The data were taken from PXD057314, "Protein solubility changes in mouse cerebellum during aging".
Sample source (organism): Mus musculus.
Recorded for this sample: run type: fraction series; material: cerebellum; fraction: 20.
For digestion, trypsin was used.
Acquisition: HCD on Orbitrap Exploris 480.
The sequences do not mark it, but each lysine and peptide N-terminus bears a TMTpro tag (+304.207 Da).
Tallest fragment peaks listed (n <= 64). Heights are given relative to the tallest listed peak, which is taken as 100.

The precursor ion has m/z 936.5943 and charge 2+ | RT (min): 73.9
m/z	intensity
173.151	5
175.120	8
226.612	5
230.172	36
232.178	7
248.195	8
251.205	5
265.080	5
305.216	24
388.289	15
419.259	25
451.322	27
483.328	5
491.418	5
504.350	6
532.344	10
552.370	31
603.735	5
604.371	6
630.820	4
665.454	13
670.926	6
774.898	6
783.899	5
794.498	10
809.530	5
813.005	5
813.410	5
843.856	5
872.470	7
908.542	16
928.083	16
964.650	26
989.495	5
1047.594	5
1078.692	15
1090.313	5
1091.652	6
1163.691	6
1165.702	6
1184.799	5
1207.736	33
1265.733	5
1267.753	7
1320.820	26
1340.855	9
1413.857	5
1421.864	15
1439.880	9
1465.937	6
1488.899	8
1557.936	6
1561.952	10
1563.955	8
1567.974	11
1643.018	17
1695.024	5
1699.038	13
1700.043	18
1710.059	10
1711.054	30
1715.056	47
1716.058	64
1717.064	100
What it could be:
  NLKNEITK	99%
Modified residues: only the fixed ones
Chemical formula: C65[13C]21H149N15[15N]6O23
Share of listed intensity explained: 36%
Bonds covered: 7 of 7
Protein match: Coatomer subunit alpha (Copa, Q8CIE6)
Organism: Mus musculus
Residues whose order the peaks leave open: none
Fragment ions:
ion	m/z
b5	1207.736
y2	552.370
y1	451.322
b3	964.650
b6	1320.820
b1	419.259
intact tag	305.216
p-NH3 2+	928.083
y5	908.542
b7	1421.864
b4	1078.692
y3	665.454
y4	794.498
b2	532.344
y6	1340.855
a2	504.350
y6 2+	670.926
b5 2+	604.371